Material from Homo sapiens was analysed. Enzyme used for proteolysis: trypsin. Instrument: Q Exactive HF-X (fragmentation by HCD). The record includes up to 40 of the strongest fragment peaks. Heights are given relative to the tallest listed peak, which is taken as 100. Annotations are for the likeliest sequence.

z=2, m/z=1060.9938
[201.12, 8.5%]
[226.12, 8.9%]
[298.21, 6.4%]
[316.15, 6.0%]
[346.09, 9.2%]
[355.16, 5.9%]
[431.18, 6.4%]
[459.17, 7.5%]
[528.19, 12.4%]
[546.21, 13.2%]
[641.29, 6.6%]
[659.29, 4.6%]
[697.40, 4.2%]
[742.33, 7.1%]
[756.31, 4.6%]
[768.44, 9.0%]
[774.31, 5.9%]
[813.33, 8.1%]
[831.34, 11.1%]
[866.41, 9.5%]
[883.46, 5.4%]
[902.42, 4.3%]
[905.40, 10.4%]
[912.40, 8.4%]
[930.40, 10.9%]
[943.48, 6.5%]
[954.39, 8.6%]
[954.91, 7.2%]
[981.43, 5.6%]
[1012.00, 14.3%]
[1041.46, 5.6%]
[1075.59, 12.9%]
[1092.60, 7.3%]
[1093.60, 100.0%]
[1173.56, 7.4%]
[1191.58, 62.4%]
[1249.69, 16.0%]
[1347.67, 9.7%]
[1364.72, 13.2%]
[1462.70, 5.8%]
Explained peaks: 201.12 b2, 316.15 b3, 346.09 int. DDD, 431.18 b4, 459.17 int. LDDD, 528.19 b5-H2O, 546.21 b5, 641.29 b6-H2O, 659.29 b6, 697.40 y6-H3PO4, 756.31 b7-H2O, 768.44 y7-H3PO4, 774.31 b7, 813.33 b8-H2O, 831.34 b8, 866.41 y7, 883.46 y8-H3PO4, 902.42 a9, 912.40 b9-H2O, 930.40 b9, 981.43 y8, 1012.00 p-H3PO4(2+), 1093.60 y10-H3PO4, 1173.56 y10-H2O, 1191.58 y10, 1249.69 y12-H3PO4, 1347.67 y12, 1364.72 y13-H3PO4, 1462.70 y13
First choice: SLDDDLDGVPLDATEDS[Phospho]K[Label:2H(4)]K[Label:2H(4)]
Probability: 85%
Alternatives: SLDDDLDGVPLDAT[Phospho]EDSK[Label:2H(4)]K[Label:2H(4)] (prob. 15%)
The fragments leave the site open.
Modified residues: phosphorylation on S17, a SILAC label on K18 and a SILAC label on K19
Elemental formula: C84H130[2H]8N21O40P
Precursor mass error: +3.8 ppm
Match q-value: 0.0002
Taxon: Homo sapiens
Measured neutral mass: 2119.973 Da
Order not shown by the fragments: S1-L2, P10-L11, A13-K19